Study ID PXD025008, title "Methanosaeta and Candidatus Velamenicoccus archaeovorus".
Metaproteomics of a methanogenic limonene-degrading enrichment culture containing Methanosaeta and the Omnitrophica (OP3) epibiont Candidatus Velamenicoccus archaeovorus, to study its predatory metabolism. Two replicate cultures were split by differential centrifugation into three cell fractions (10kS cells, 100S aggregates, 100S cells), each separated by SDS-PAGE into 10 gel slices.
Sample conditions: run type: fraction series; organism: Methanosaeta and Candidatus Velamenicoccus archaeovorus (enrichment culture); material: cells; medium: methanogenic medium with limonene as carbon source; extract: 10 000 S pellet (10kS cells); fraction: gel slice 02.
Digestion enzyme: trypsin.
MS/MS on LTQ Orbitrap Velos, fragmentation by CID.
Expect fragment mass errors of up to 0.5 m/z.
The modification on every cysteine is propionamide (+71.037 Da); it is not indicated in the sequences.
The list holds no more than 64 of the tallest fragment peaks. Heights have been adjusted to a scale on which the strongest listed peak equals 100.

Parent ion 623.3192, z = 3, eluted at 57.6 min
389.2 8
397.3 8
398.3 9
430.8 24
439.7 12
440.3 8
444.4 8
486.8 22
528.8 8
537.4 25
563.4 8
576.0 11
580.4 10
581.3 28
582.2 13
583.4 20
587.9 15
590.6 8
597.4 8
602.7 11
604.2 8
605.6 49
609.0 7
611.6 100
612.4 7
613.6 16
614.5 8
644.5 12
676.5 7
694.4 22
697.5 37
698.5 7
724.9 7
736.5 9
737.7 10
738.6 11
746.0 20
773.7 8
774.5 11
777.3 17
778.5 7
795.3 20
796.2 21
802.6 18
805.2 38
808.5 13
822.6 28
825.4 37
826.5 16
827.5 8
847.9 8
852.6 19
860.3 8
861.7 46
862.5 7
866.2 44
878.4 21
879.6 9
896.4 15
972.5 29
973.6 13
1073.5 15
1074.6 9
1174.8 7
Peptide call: HSLQDLTTFQNWHLK (0.99)
Modified residues: none
Share of listed intensity explained: 55%
Measured neutral mass: 1866.936 Da
Order not fixed by the main ion series: L3-D5
Marked peaks:
861.7,b14^2+
866.2,y14^2+
805.2,b13^2+
825.4,y6
697.5,y5
972.5,y7
581.3,b5
822.6,y13^2+
537.4,y8^2+
694.4,b6
486.8,y7^2+
878.4,b8-H2O
583.4,y4
852.6,b14-H2O^2+
826.5,y6 13C
587.9,y9^2+
896.4,b8
1073.5,y8
973.6,y7 13C
582.2,b5 13C
439.7,b8-H2O^2+
644.5,y10^2+
1074.6,y8 13C
398.3,b7^2+
736.5,b12^2+
879.6,b8-H2O 13C
389.2,b7-H2O^2+
397.3,y3
698.5,y5 13C
676.5,b6-H2O
1174.8,y9